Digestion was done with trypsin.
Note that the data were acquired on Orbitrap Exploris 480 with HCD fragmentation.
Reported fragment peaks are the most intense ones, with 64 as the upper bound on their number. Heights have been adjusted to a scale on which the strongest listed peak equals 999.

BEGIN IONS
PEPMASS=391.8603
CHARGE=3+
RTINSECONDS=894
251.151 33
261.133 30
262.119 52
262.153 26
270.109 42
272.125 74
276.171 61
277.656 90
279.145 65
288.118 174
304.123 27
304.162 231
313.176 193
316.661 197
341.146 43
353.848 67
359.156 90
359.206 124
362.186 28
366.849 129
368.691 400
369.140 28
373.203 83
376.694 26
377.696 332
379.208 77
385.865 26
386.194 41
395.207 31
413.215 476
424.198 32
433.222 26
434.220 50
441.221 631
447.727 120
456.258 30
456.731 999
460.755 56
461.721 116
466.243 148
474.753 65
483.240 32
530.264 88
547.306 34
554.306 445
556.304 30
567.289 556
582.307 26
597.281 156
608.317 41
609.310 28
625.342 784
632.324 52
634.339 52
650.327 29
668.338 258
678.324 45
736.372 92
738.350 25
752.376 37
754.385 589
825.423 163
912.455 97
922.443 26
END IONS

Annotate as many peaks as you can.
mz,ion
304.16,y2
441.22,y3
554.31,y4
277.66,y4^2
625.34,y5
313.18,y5^2
754.39,y6
377.70,y6^2
825.42,y7
413.22,y7^2
912.46,y8
456.73,y8^2
530.26,y9^2
353.85,y9^3
262.12,b3
424.20,y3-NH3
608.32,y5-NH3
736.37,y6-H2O
368.69,y6-H2O^2
447.73,y8-H2O^2
251.15,int LH
270.11,int SAE-H2O
272.13,int AEA
288.12,int SAE
359.16,int SAEA

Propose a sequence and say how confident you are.
GGFSAEALHER
Certainty: confident, 99%
Close rivals: none